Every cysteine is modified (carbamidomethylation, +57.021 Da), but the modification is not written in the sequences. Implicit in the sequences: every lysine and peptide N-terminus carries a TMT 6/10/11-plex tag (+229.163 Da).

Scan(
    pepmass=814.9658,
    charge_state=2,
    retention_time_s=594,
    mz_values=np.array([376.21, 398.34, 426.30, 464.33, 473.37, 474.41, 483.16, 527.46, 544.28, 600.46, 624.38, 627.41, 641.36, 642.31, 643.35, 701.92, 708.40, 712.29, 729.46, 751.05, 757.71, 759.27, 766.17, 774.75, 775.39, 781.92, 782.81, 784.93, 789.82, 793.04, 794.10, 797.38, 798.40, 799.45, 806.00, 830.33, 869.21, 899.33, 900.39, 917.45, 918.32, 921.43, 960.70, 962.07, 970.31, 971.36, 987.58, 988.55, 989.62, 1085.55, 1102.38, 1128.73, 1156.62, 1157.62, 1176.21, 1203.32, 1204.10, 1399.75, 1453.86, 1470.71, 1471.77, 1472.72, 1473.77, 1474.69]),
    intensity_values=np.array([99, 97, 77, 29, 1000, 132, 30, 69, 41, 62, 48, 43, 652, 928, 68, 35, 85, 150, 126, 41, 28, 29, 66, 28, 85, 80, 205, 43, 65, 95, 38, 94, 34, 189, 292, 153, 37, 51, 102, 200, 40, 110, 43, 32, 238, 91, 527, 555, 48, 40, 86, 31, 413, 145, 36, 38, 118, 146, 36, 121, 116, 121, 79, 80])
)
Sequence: PVTDSTSAPAPK - almost certain, 99%
Mods: only the fixed ones | Calculated mass: 1627.9187 Da | Explained intensity: 68% | Source protein: Intersectin-1 (ITSN1, Q15811) | Protein positions: 815-826 | Protein's organism: Homo sapiens | Neutral mass: 1627.917 Da | Stretches of unproven order: P1-V2
Ions assigned: 376.21 y1, 398.34 a2, 426.30 b2, 473.37 y2, 474.41 y2 isotope, 544.28 y3, 641.36 y4, 642.31 b4, 643.35 b4 isotope, 712.29 y5, 729.46 b5, 799.45 y6, 806.00 precursor-H2O 2+, 830.33 b6, 899.33 b7-H2O, 900.39 y7, 917.45 b7, 918.32 b7 isotope, 987.58 y8, 988.55 b8, 989.62 b8 isotope, 1102.38 y9, 1156.62 b10, 1157.62 b10 isotope

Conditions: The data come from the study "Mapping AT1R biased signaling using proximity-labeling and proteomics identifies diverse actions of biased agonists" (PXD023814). The sample was sourced from Homo sapiens. Recorded for this sample: material: cells (streptavidin-enriched proximity-labeled proteins); genotype: doxycycline-inducible AT1R-APEX overexpression; extract: biotin-streptavidin enrichment; method: TMT multiplexed labeling, Orbitrap. The digest was prepared with trypsin. The data were collected using CID fragmentation. Fragment tolerance: 0.5 m/z.